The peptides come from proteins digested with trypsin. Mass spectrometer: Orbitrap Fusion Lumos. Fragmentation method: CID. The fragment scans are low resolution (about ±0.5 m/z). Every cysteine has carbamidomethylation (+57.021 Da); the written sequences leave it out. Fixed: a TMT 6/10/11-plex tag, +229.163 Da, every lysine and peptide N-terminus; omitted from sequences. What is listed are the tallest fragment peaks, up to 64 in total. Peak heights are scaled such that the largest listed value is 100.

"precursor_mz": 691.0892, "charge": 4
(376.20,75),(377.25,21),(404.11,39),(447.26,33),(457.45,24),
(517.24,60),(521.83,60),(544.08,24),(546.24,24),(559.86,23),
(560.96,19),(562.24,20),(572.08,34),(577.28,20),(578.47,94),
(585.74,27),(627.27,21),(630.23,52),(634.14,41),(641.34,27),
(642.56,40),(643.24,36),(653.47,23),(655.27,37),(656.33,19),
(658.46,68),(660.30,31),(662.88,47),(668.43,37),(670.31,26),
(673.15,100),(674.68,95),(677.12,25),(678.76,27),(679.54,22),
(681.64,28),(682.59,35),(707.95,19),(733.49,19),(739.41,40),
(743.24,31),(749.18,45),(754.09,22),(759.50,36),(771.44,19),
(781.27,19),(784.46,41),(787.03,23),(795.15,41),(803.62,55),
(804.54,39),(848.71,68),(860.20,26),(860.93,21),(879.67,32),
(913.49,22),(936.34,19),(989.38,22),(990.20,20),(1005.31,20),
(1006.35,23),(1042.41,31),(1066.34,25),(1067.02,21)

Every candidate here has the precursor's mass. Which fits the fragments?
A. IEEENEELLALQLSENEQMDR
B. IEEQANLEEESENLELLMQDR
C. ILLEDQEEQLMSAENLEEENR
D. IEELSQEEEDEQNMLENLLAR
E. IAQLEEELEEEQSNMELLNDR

Choose E, IAQLEEELEEEQSNMELLNDR. Tally of matched b and y ions: 3 for A, 2 for B, 0 for C, 0 for D and 14 for E.

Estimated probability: 99%
Peak identities:
y11(2+) 674.68
y4 517.24
y13(2+) 803.62
y5 630.23
b5 784.46
y12(2+) 739.41
y3 404.11
b4 655.27
y6 759.50
b13(2+) 879.67
b7 1042.41
y14(2+) 860.20
b16(2+) 1066.34
y9(2+) 546.24
b6 913.49
y16(2+) 989.38
b4 M+1 656.33
b14(2+) 936.34